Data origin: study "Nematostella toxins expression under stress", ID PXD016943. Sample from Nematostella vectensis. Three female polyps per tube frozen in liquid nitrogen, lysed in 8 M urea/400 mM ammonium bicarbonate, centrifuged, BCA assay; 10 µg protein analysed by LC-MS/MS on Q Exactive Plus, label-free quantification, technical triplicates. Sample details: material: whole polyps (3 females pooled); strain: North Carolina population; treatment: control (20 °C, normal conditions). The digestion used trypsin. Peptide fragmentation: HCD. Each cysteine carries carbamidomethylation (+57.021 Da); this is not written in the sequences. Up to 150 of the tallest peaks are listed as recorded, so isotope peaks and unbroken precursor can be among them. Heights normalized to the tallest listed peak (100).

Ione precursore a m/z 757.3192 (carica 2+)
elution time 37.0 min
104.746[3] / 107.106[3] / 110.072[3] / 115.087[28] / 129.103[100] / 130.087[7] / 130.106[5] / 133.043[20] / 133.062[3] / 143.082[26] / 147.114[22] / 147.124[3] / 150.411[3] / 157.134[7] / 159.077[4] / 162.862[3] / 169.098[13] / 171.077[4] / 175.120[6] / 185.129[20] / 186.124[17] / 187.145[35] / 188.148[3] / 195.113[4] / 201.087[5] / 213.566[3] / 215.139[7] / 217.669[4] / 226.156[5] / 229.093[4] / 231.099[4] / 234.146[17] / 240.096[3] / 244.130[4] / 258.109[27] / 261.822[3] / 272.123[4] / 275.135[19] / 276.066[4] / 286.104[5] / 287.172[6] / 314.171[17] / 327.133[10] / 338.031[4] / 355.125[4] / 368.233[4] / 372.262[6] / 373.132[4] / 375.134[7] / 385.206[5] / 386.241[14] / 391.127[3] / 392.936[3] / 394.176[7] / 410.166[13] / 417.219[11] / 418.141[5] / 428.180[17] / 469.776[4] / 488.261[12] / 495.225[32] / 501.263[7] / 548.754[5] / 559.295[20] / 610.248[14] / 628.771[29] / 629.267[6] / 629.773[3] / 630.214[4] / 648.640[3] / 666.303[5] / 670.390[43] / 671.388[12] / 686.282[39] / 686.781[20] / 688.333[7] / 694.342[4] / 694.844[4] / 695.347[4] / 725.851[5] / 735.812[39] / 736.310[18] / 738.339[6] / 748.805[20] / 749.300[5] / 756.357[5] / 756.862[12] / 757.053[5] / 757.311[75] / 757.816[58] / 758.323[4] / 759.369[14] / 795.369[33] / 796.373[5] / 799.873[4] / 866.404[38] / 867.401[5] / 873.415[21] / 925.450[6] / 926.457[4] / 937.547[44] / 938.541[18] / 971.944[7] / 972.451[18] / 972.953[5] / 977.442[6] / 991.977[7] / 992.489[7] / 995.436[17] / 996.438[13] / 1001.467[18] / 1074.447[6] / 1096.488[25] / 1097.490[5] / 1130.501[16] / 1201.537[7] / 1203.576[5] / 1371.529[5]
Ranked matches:
- (carb)-VDCTEAGKDTCSK (0.85)
- something unlisted (0.15)
Mods: carbamylation on the N-terminus
Molecular formula: C57H96N18O26S2
Theoretical neutral mass: 1512.6185 Da
Mass error: +3.6 ppm
Matched intensity: 40%
Backbone bonds with an ion: 12 of 12
Source protein: Protein disulfide-isomerase (NEMVEDRAFT_v1g218982, A7SXD7)
Location: 76-88
Species: Nematostella vectensis
Observed mass: 1512.624 Da
Identified fragments: 115.087 = a1, 129.103 = y1-H2O, 130.087 = y1-NH3, 130.106 = y1-H2O iso1, 133.043 = imm C(cam), 143.082 = b1, 147.114 = y1, 234.146 = y2, 240.096 = b2-H2O, 258.109 = b2, 391.127 = internal CTE, 394.176 = y3, 418.141 = b3, 495.225 = y4, 548.754 = y10²⁺, 610.248 = y5, 628.771 = y11²⁺, 629.267 = y11²⁺ iso1, 629.773 = y11²⁺ iso2, 630.214 = b5-H2O, 686.282 = y12²⁺, 686.781 = y12²⁺ iso1, 738.339 = y6, 748.805 = parent-NH3²⁺, 795.369 = y7, 796.373 = y7 iso1, 866.404 = y8, 867.401 = y8 iso1, 977.442 = y9-H2O, 995.436 = y9, 996.438 = y9 iso1, 1096.488 = y10, 1097.490 = y10 iso1